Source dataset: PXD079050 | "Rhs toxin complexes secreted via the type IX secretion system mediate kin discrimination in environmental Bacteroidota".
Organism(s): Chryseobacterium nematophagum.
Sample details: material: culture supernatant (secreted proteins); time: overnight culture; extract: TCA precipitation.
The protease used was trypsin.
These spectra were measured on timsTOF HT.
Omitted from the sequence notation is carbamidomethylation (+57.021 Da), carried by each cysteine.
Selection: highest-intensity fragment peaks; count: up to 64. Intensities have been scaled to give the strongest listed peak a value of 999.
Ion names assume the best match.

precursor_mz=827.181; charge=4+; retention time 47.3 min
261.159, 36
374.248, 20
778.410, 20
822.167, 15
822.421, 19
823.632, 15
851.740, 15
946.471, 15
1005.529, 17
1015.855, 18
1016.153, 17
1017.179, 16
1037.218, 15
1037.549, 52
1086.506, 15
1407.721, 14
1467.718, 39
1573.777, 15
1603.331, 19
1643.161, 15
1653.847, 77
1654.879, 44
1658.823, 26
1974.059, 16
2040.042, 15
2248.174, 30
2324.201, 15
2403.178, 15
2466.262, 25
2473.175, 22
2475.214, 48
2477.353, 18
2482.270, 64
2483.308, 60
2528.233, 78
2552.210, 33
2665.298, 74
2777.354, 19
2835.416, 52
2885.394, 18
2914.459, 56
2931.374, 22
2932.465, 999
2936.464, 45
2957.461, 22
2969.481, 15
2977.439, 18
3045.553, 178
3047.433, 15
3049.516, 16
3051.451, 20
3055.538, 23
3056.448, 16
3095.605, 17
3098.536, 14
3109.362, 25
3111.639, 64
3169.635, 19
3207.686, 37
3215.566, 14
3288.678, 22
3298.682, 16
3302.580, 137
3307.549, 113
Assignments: 2552.210 y22; 2665.298 y23; 2835.416 y25; 2932.465 y26; 3045.553 y27; 1015.855 y27(3+); 261.159 b2; 374.248 b3; 2914.459 y26-H2O
Candidate sequences:
#1 FLLPGIIDDQVHFREPGLTHKGDIESESR (prob. 60%)